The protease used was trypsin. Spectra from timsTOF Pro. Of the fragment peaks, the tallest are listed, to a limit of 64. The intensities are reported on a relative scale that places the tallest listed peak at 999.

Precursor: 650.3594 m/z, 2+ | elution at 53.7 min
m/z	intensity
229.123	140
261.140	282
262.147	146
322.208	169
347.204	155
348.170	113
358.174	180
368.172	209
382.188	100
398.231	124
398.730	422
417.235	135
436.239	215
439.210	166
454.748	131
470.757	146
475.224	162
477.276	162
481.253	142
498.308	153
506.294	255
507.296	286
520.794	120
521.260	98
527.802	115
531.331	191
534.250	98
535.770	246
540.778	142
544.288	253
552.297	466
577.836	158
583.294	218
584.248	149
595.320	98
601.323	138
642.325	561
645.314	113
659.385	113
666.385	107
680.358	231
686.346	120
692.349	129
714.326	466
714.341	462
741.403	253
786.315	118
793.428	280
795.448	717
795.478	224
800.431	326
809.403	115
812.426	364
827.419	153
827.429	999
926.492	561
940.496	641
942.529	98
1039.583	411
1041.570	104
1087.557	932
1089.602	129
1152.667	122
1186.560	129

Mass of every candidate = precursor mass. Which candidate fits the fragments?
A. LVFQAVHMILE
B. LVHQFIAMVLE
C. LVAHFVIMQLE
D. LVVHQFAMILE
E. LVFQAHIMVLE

The answer is LVFQAVHMILE, option A. The number of matched b and y ions is 13 for A, 7 for B, 5 for C, 8 for D and 9 for E.

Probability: 99%
Fragment matches:
y9	1087.557
b7	795.448
y8	940.496
y5	642.325
b8	926.492
b9	1039.583
y7	812.426
y2	261.140
y9^2+	544.288
y6	741.403
y9-NH3^2+	535.770
y8^2+	470.757
b8-H2O^2+	454.748
b7^2+	398.231
b10	1152.667